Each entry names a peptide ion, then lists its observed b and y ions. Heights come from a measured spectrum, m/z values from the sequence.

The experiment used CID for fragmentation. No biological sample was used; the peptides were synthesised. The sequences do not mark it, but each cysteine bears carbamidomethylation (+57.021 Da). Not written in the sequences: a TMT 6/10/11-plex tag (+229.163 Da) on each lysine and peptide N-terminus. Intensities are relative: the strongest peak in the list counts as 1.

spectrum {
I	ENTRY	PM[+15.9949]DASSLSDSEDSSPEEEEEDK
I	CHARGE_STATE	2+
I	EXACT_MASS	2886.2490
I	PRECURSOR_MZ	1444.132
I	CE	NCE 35
| m/z | norm. int. | assignment |
| ----- | ----- | ----- |
| 474.258 | 0.020 | b2 |
| 491.303 | 0.070 | y2 |
| 589.285 | 0.240 | b3 |
| 620.345 | 0.080 | y3 |
| 660.322 | 0.050 | b4 |
| 747.354 | 0.030 | b5 |
| 749.388 | 0.120 | y4 |
| 834.386 | 0.050 | b6 |
| 878.430 | 0.140 | y5 |
| 927.384 | 0.010 | y14++ |
| 947.471 | 0.070 | b7 |
| 970.900 | 0.050 | y15++ |
| 1007.473 | 0.150 | y6 |
| 1034.503 | 0.040 | b8 |
| 1114.474 | 0.010 | y18++ |
| 1136.516 | 0.020 | y7 |
| 1149.530 | 0.480 | b9 |
| 1207.506 | 0.010 | y20++ |
| 1233.568 | 0.500 | y8 |
| 1236.562 | 0.040 | b10 |
| 1320.600 | 0.150 | y9 |
| 1365.604 | 0.140 | b11 |
| 1407.632 | 1.000 | y10 |
| 1480.631 | 0.430 | b12 |
| 1522.659 | 0.210 | y11 |
| 1567.663 | 0.050 | b13 |
| 1651.702 | 0.040 | y12 |
| 1654.695 | 0.100 | b14 |
| 1738.734 | 0.730 | y13 |
| 1853.761 | 0.070 | y14 |
| 1880.791 | 0.040 | b16 |
| 1940.793 | 0.150 | y15 |
}

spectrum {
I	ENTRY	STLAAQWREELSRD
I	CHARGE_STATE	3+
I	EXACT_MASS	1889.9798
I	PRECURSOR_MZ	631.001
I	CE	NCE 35
| m/z | norm. int. | assignment |
| ----- | ----- | ----- |
| 290.146 | 0.033 | y2 |
| 317.202 | 0.067 | b1 |
| 374.677 | 0.033 | y6++ |
| 377.178 | 0.067 | y3 |
| 418.250 | 0.067 | b2 |
| 490.262 | 0.333 | y4 |
| 531.334 | 0.333 | b3 |
| 545.767 | 0.100 | y8++ |
| 572.327 | 0.267 | b8++ |
| 602.371 | 0.900 | b4 |
| 609.797 | 0.700 | y9++ |
| 619.305 | 0.367 | y5 |
| 636.849 | 0.100 | b9++ |
| 645.315 | 0.067 | y10++ |
| 673.408 | 0.333 | b5 |
| 680.834 | 0.100 | y11++ |
| 701.370 | 1.000 | b10++ |
| 737.376 | 0.067 | y12++ |
| 748.347 | 0.333 | y6 |
| 757.912 | 0.634 | b11++ |
| 787.900 | 0.267 | y13++ |
| 801.467 | 0.800 | b6 |
}

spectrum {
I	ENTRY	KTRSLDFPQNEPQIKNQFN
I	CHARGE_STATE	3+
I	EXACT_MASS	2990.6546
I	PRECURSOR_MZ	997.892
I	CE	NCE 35
| m/z | norm. int. | assignment |
| ----- | ----- | ----- |
| 422.792 | 0.020 | b3++ |
| 466.308 | 0.010 | b4++ |
| 522.231 | 0.030 | y4 |
| 522.850 | 0.020 | b5++ |
| 580.364 | 1.000 | b6++ |
| 587.428 | 0.040 | b1 |
| 609.346 | 0.010 | y8++ |
| 653.898 | 0.090 | b7++ |
| 688.476 | 0.020 | b2 |
| 702.424 | 0.030 | b8++ |
| 730.888 | 0.010 | y10++ |
| 766.453 | 0.060 | b9++ |
| 823.475 | 0.260 | b10++ |
| 843.444 | 0.040 | y12++ |
| 844.577 | 0.020 | b3 |
| 879.489 | 0.170 | y5 |
| 887.996 | 0.490 | b11++ |
| 916.978 | 0.040 | y13++ |
| 931.609 | 0.030 | b4 |
| 936.523 | 0.030 | b12++ |
| 974.492 | 0.010 | y14++ |
| 1000.552 | 0.050 | b13++ |
| 1044.693 | 0.020 | b5 |
| 1057.094 | 0.060 | b14++ |
| 1120.631 | 0.020 | y7 |
| 1152.600 | 0.020 | y17++ |
| 1159.720 | 0.210 | b6 |
| 1203.124 | 0.040 | y18++ |
| 1217.684 | 0.230 | y8 |
| 1235.723 | 0.050 | b15++ |
| 1292.744 | 0.030 | b16++ |
| 1306.788 | 0.070 | b7 |
| 1346.727 | 0.020 | y9 |
| 1356.774 | 0.020 | b17++ |
| 1460.770 | 0.020 | y10 |
| 1531.900 | 0.010 | b9 |
| 1645.943 | 0.010 | b10 |
| 1685.881 | 0.020 | y12 |
| 1774.985 | 0.030 | b11 |
| 1832.949 | 0.120 | y13 |
}

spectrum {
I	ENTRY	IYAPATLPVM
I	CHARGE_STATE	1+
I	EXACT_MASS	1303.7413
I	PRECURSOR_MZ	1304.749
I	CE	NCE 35
| m/z | norm. int. | assignment |
| ----- | ----- | ----- |
| 506.318 | 0.130 | b2 |
| 577.355 | 0.350 | b3 |
| 674.407 | 0.020 | b4 |
| 728.401 | 0.090 | y7 |
| 745.445 | 0.130 | b5 |
| 799.438 | 0.030 | y8 |
| 846.492 | 0.430 | b6 |
| 959.576 | 1.000 | b7 |
| 962.502 | 0.020 | y9 |
| 1056.629 | 0.030 | b8 |
| 1155.698 | 0.240 | b9 |
}

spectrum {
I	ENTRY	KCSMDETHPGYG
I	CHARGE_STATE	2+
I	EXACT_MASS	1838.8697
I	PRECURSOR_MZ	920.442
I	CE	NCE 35
| m/z | norm. int. | assignment |
| ----- | ----- | ----- |
| 393.177 | 0.230 | y4 |
| 530.236 | 0.030 | y5 |
| 547.216 | 0.010 | y10++ |
| 587.428 | 0.060 | b1 |
| 605.304 | 0.130 | b6++ |
| 631.283 | 0.070 | y6 |
| 655.828 | 0.300 | b7++ |
| 724.357 | 1.000 | b8++ |
| 747.459 | 0.040 | b2 |
| 760.326 | 0.150 | y7 |
| 772.884 | 0.040 | b9++ |
| 801.394 | 0.210 | b10++ |
| 834.491 | 0.050 | b3 |
| 875.353 | 0.110 | y8 |
| 882.926 | 0.390 | b11++ |
| 965.531 | 0.020 | b4 |
| 1080.558 | 0.420 | b5 |
| 1093.426 | 0.020 | y10 |
| 1209.601 | 0.190 | b6 |
| 1253.456 | 0.020 | y11 |
| 1310.648 | 0.200 | b7 |
| 1447.707 | 0.400 | b8 |
}